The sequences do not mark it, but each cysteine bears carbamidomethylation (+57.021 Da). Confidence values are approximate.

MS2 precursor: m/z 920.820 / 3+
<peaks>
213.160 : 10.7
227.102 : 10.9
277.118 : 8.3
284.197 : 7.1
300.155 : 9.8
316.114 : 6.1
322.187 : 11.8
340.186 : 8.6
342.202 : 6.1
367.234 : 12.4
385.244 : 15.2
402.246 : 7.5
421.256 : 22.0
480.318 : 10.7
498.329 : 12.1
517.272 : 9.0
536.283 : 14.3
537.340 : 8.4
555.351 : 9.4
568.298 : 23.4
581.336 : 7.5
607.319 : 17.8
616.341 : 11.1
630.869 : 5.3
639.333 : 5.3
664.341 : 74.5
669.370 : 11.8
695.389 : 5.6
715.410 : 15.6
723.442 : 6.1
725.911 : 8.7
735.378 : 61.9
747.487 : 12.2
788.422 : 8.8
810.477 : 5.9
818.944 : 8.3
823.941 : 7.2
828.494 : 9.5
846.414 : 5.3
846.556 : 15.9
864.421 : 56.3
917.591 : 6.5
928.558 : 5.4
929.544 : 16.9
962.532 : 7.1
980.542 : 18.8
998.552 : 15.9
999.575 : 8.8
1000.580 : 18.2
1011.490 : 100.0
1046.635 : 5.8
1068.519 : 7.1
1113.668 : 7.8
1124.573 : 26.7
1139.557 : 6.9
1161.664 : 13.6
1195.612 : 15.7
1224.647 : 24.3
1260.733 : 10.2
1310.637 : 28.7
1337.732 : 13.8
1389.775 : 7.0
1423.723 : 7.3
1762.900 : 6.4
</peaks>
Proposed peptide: IVATLGPASSTPELIDALFEAGADVFR - high, 99%
Modifications: none | Molecular formula: C125H198N30O40 | Share of listed intensity explained: 72% | Protein: Pyruvate kinase (pyk3, Q0K2M2) | Species: Cupriavidus necator
Interpreted peaks:
- y2, 322.187
- y3, 421.256
- y4, 536.283
- y5, 607.319
- y6, 664.341
- y7, 735.378
- y8, 864.421
- y9, 1011.490
- y10, 1124.573
- y11, 1195.612
- y12, 1310.637
- y13, 1423.723
- y16, 1762.900
- b2, 213.160
- b3, 284.197
- b4, 385.244
- b5, 498.329
- b6, 555.351
- b8, 723.442
- b9, 810.477
- b11, 998.552
- b13, 1224.647
- b14, 1337.732
- y8-H2O, 846.414
- b4-H2O, 367.234
- b5-H2O, 480.318
- b6-H2O, 537.340
- b11-H2O, 980.542
- internal PE, 227.102
- internal FE, 277.118
- internal IDA, 300.155
- internal PEL, 340.186
- internal LID, 342.202
- internal PELID, 568.298
- internal PELIDA, 639.333

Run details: Sample organism: Cupriavidus necator H16. Recorded for this sample: strain: H16 (DSM 428); genome: GCA_000009285.2; material: whole cells; setting: chemostat steady state; medium: minimal medium, ammonium limitation (fructose carbon source); dilution rate: 0.20 per hour. Proteins were cut into peptides with trypsin. Acquired on Q Exactive HF with HCD.